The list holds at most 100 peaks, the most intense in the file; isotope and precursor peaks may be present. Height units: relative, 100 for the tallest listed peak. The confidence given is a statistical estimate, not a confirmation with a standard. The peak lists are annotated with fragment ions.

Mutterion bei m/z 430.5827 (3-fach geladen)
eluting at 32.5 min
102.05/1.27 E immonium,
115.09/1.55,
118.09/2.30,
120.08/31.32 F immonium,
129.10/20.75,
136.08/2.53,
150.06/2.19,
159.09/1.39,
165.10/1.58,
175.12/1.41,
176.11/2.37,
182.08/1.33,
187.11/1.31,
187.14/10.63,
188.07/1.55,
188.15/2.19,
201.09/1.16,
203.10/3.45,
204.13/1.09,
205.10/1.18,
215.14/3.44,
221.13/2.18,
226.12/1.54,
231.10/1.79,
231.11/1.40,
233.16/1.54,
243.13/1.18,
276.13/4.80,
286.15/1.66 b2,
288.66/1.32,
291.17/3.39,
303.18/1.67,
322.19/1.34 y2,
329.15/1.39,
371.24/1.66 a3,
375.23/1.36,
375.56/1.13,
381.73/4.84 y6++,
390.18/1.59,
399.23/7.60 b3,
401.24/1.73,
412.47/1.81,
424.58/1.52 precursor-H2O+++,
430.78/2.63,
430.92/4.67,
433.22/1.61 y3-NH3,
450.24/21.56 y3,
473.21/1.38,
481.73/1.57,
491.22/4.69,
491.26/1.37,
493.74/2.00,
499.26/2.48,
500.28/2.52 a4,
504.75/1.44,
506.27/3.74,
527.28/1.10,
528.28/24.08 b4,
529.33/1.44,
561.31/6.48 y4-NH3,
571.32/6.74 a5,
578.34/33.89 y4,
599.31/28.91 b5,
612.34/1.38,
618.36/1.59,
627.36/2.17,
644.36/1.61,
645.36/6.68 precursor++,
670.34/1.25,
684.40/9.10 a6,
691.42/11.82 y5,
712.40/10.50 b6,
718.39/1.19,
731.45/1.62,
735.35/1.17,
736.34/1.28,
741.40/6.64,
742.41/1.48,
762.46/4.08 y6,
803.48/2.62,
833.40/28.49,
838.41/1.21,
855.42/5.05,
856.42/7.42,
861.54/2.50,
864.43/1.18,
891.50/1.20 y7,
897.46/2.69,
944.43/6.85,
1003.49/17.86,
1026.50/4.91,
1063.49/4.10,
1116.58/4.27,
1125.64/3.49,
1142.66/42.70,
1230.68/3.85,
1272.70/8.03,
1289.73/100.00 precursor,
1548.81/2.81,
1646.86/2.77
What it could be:
* RELEALKQRF | 99%
Chemical formula: C57H96N18O16; Error: +0.9 ppm; Intensity explained: 52%; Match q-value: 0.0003; Protein's organism: Homo sapiens; Precursor neutral mass: 1288.726 Da; Order taken from the database: R1-E2, R9-F10

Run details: The sample was sourced from Homo sapiens. The study asks whether proteasome-catalyzed peptide cis-splicing generates HLA class I-bound HIV-1 epitopes on infected cells. HLA-I peptides were immunoprecipitated from HIV-1-infected and uninfected human cell lines (C8166 T cells and CD4.221 single HLA allele transfectants) and sequenced de novo by LC-MS/MS to find spliced viral peptides. Experimental condition: strain: C8166; material: T cell line cells; treatment: HIV-1 IIIB infection; extract: HLA class I-bound peptides (W6/32 immunoprecipitation). Measurement was carried out with no protease digestion. Instrument of acquisition: Orbitrap Fusion Lumos.